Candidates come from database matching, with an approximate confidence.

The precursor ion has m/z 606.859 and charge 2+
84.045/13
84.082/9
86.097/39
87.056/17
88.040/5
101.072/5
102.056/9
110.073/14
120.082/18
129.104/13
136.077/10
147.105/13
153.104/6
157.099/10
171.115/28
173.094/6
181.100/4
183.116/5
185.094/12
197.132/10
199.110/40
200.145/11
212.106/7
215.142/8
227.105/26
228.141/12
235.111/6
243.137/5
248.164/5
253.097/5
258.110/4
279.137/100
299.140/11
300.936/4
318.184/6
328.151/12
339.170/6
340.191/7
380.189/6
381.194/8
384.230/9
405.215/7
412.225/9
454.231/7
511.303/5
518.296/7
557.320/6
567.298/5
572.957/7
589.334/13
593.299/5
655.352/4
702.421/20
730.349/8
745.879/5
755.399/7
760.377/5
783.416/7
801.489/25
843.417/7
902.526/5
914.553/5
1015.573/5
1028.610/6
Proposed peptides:
#1 SPNIVIALSGNK, 0.99
Elemental formula: C53H93N15O17
Intensity explained: 30%
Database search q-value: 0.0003
Taxon: Homo sapiens
Residues the ladder does not order: S1-P2, G10-K12
Identified fragments: 84.082 is imm. K-NH3, 86.097 is imm. L/I, 87.056 is imm. N, 129.104 is y(1)-H2O, 157.099 is a(2), 185.094 is b(2), 299.140 is b(3), 318.184 is y(3), 384.230 is a(4), 405.215 is y(4), 412.225 is b(4), 518.296 is y(5), 589.334 is y(6), 702.421 is y(7), 801.489 is y(8), 914.553 is y(9), 1028.610 is y(10)

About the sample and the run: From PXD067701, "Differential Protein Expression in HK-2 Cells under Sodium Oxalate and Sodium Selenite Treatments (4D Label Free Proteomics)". The sample originates from Homo sapiens. Recorded for this sample: strain: HK-2; material: cells; treatment: sodium oxalate. Cleaved with trypsin. Tandem mass spectra were obtained on Q Exactive by means of HCD fragmentation.